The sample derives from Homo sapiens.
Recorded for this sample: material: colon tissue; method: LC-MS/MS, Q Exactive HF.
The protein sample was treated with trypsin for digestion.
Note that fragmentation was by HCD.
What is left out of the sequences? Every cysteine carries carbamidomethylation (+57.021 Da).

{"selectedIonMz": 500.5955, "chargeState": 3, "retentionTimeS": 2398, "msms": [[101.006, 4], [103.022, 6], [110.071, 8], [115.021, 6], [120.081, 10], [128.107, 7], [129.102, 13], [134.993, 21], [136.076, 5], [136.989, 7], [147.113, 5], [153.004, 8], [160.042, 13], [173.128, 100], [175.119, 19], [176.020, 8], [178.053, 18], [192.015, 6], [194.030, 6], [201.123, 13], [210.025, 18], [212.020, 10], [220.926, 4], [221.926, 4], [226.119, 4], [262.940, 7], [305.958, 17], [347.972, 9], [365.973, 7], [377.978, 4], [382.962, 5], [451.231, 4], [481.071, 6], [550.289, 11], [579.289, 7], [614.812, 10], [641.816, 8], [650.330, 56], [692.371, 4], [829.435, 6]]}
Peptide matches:
#1 SIAENRHLQFER, probability 0.99
PTMs: none
Chemical formula: C64H102N22O20
Theoretical neutral mass: 1498.7641 Da
Error: +0.4 ppm
Explained intensity: 54%
Cleavages seen: 8 of 11
Protein match: Thiol S-methyltransferase TMT1A (TMT1A, Q9H8H3)
Location: 110-121
Precursor neutral mass: 1498.765 Da
Ions assigned: {"110.07": "immonium H", "120.08": "immonium F", "173.13": "a2", "175.12": "y1", "201.12": "b2", "226.12": "y3 2+", "451.23": "y3", "550.29": "y8 2+", "579.29": "y4", "614.81": "y9 2+", "641.82": "y10-NH3 2+", "650.33": "y10 2+", "692.37": "y5", "829.44": "y6"}